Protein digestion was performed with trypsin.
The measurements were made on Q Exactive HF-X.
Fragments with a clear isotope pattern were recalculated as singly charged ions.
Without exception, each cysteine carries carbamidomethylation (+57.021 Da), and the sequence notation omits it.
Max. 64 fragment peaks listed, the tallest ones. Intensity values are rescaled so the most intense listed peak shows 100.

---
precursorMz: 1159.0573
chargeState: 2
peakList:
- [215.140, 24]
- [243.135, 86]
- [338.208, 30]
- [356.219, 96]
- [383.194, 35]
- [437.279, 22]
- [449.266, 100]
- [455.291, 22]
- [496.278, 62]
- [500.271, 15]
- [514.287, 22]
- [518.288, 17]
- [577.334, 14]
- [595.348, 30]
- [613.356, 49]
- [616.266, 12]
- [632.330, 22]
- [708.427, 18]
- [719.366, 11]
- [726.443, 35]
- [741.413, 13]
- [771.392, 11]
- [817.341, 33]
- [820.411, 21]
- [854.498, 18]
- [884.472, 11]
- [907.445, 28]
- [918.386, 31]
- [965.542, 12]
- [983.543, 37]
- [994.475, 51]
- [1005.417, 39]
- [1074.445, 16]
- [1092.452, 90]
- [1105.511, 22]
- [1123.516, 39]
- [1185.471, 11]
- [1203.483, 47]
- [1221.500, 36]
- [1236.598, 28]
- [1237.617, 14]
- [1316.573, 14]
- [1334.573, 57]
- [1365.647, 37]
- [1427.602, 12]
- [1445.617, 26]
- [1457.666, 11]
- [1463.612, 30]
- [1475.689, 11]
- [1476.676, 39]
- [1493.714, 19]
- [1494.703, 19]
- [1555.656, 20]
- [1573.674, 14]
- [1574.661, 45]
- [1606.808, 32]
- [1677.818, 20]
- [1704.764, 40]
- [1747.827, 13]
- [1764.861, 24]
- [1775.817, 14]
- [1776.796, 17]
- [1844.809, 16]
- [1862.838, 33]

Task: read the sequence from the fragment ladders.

Precursor neutral mass is 2316.100 Da (m/z 1159.0573, charge state 2+).

y series | from C-terminus | start H2O + H+ (19.018):
y? 449.266: +430.248 = an unassigned stretch
y? 616.266: +167.000 = S(+79.97)
y? 817.341: +201.075 = a gap that fits N + S (order open)
y? 918.386: +101.045 = T
y? 1005.417: +87.031 = S
y? 1092.452: +87.035 = S
y? 1221.500: +129.048 = E
y? 1334.573: +113.073 = L/I
y? 1463.612: +129.039 = E
y? 1704.764: +241.152 = a gap that fits L/I + Q (order open)
y? 1775.817: +71.053 = A
y? 1862.838: +87.021 = S
Subtract the last y ion from the whole peptide (MH+): 454.27 = an unassigned stretch

The b ladder begins at 1.007 (a proton) and is read from the N-terminus:
b2 243.135: +242.128 = a gap that fits E + L/I, or K + N (order open)
b3 356.219: +113.084 = L/I
b4 455.291: +99.072 = V
b6 613.356: +158.065 = a gap that fits A + S, or G + T (order open)
b7 726.443: +113.087 = L/I
b8 854.498: +128.055 = Q
b9 983.543: +129.045 = E

From these steps alone: <gap 242.128>LVSALQELESST<gap 201.075>S(ph)<gap 430.248>. Mass does not tell L from I, so L stands for either.

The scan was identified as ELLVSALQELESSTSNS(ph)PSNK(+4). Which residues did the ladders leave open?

242.128 Da is EL, whose residues add up to 242.127.
201.075 Da is SN, whose residues add up to 201.075.
430.248 Da is PSNK(+4), whose residues add up to 430.248.
Total: 2316.104 Da calculated, 2316.100 Da from the precursor.

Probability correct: 99%
Assignments:
a(2)	215.140
b(2)	243.135
b(3)-H2O	338.208
b(3)	356.219
b(4)-H2O	437.279
y(4)	449.266
b(4)	455.291
y(5)-H3PO4	518.288
b(6)-H2O	595.348
b(6)	613.356
y(5)	616.266
y(6)-H3PO4	632.330
b(7)-H2O	708.427
y(7)-H3PO4	719.366
b(7)	726.443
y(7)	817.341
y(8)-H3PO4	820.411
b(8)	854.498
y(9)-H3PO4	907.445
y(8)	918.386
b(9)-H2O	965.542
b(9)	983.543
y(10)-H3PO4	994.475
y(9)	1005.417
y(10)-H2O	1074.445
y(10)	1092.452
y(11)-H3PO4	1123.516
y(11)-H2O	1203.483
y(11)	1221.500
y(12)-H3PO4	1236.598
y(12)-H2O	1316.573
y(12)	1334.573
y(13)-H3PO4	1365.647
y(13)-H2O	1445.617
y(13)	1463.612
y(14)-H3PO4	1493.714
y(14)-H2O	1573.674
y(14)-NH3	1574.661
y(16)-H3PO4	1677.818
y(15)	1704.764
y(17)-H3PO4	1764.861
y(16)	1775.817
y(17)-H2O	1844.809
y(17)	1862.838